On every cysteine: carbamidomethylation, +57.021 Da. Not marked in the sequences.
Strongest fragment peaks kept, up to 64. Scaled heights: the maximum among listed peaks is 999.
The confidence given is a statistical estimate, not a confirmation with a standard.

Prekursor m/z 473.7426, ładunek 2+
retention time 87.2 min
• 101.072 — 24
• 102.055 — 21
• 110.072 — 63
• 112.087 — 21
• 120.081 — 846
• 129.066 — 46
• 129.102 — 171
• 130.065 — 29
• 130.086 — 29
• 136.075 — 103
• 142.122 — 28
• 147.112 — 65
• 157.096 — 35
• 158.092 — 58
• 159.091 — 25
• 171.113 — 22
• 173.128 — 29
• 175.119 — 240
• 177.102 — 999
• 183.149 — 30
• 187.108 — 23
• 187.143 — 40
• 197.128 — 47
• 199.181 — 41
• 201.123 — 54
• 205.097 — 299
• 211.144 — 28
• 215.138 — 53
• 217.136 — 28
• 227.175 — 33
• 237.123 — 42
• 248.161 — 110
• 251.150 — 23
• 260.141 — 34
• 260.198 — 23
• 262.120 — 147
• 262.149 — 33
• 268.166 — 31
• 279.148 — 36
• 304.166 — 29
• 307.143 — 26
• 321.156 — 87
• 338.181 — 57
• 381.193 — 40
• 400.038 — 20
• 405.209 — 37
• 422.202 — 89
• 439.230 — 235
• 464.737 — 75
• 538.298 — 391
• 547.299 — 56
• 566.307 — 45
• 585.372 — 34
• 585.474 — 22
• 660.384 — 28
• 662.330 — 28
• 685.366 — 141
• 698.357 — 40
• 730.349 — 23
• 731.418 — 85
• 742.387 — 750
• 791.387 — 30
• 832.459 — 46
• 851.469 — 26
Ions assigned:
* 175.119 = y1
* 338.181 = y2
* 439.230 = y3
* 538.298 = y4
* 685.366 = y5
* 742.387 = y6
* 205.097 = b2
* 262.120 = b3
* 158.092 = y1-NH3
* 321.156 = y2-NH3
* 422.202 = y3-NH3
* 177.102 = a2
* 464.737 = prec-H2O++
* 173.128 = int VT-CO
* 201.123 = int VT
* 304.166 = int GFV
* 112.087 = imm. R-NH3
* 120.081 = imm. F
* 136.075 = imm. Y
Ranked matches:
1. GFGFVTYR 99%
Mods: none
Monoisotopic mass: 945.4709 Da
Bonds covered: 6 of 7
Precursor neutral mass: 945.471 Da
Residues the ladder does not order: G1-F2

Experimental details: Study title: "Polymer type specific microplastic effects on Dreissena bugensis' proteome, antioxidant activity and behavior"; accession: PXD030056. Sample origin: Dreissena rostriformis bugensis. Recorded for this sample: material: digestive gland. Peptides were generated by digestion with trypsin. The mass spectrometer was Q Exactive HF-X.